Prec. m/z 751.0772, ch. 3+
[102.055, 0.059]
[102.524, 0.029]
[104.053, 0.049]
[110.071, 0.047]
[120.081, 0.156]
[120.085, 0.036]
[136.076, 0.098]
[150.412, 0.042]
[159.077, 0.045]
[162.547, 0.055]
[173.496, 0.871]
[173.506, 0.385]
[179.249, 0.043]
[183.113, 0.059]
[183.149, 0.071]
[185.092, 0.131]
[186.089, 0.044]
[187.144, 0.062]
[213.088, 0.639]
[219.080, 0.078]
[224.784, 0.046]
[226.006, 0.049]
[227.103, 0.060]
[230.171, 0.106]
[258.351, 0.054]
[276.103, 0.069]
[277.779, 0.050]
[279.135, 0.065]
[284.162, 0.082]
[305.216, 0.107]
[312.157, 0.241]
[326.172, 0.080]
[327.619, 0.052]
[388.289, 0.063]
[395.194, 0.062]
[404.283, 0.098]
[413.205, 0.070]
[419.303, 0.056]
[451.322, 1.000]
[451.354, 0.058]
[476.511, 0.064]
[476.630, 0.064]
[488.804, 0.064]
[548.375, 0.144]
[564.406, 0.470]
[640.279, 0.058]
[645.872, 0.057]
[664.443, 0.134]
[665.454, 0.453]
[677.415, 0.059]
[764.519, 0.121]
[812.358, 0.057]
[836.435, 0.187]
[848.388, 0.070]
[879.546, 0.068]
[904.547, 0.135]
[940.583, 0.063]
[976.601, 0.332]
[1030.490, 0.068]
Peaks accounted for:
104.053  imm(M)
219.080  b2
276.103  b3
305.216  intact tag
312.157  internal PDV
413.205  internal PDVT
451.322  y1
488.804  y6++
564.406  y2
645.872  y10++
665.454  y3
764.519  y4
848.388  b9
879.546  y5
976.601  y6
1030.490  b11-H2O
Candidate peptides:
* MSGIDATTALSVGAPDVTLK(+304.21) [0.99]
Modified residues: a TMTpro tag on K20; Monoisotopic mass: 2250.2102 Da; Precursor error: -0.2 ppm; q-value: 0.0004; Source protein: AHNAK nucleoprotein (Ahnak, E9Q616); Residues: 5127-5146; Order taken from the database: M1-S2, I4-A9, S11-A14

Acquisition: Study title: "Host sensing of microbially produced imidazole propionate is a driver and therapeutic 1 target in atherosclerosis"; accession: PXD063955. The sample was sourced from Mus musculus. The proteins were cleaved with trypsin. Instrument and fragmentation method: Orbitrap Fusion, HCD.